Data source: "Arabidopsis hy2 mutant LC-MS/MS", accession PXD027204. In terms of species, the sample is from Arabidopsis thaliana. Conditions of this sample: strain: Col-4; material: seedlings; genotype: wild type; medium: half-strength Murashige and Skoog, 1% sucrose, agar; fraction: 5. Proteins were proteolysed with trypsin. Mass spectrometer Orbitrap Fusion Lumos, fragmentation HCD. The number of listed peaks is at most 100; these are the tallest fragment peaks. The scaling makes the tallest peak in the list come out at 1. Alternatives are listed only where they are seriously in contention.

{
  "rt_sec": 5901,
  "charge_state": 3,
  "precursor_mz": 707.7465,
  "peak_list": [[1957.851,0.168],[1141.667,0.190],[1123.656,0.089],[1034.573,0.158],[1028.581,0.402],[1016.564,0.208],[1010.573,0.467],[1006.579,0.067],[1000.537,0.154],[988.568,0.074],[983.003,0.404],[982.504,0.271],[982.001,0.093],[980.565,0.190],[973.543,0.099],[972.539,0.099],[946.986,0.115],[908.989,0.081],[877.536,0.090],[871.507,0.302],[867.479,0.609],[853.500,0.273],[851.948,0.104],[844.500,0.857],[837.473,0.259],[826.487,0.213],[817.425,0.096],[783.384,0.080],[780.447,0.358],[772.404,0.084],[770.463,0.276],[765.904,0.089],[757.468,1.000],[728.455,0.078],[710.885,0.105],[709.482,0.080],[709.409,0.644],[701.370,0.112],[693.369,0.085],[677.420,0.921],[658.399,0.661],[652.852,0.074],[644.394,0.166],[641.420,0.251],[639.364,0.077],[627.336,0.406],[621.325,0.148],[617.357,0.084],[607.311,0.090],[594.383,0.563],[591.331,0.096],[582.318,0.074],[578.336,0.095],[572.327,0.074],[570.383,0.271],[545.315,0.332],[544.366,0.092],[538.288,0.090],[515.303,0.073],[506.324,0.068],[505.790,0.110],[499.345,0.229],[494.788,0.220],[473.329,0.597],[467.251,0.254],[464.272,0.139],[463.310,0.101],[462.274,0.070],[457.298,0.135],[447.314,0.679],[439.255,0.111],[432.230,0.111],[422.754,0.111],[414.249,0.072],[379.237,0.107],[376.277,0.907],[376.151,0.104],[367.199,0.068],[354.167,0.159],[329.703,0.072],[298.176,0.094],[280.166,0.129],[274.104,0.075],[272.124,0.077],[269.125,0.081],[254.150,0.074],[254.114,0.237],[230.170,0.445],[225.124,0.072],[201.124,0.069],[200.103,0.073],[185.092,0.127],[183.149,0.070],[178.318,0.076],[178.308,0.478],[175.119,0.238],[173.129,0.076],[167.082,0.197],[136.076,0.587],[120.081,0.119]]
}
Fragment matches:
376.28 → y1 +K[TMT6plex]
447.31 → y2 +A
594.38 → y3 +F
709.41 → y4 +N[Deamidated]
780.45 → y5 +A
867.48 → y6 +S
980.57 → y7 +L
639.36 → y10^2+ +PSI
432.23 → b2 +[TMT6plex]-SD
545.32 → b3 +I
658.40 → b4 +I
757.47 → b5 +V
844.50 → b6 +S
1028.58 → b8 +PS
1141.67 → b9 +I
826.49 → b6-H2O
1010.57 → b8-H2O
1123.66 → b9-H2O
254.11 → internal SPS-H2O
272.12 → internal SPS
274.10 → internal SAN[Deamidated]
280.17 → internal PSI-H2O
298.18 → internal PSI
120.08 → immonium F
230.17 → tag ion
Putative peptide: [TMT6plex]-SDIIVSPSILSAN[Deamidated]FAK[TMT6plex]
Est. probability: 0.99
Formula: C91[13C]8H163N19[15N]2O29
Calculated monoisotopic mass: 2120.2135 Da
Mass error: +2.0 ppm
Matched intensity: 44%
Bonds covered: 13 of 15
Residues whose order the peaks leave open: S1-D2, P7-S8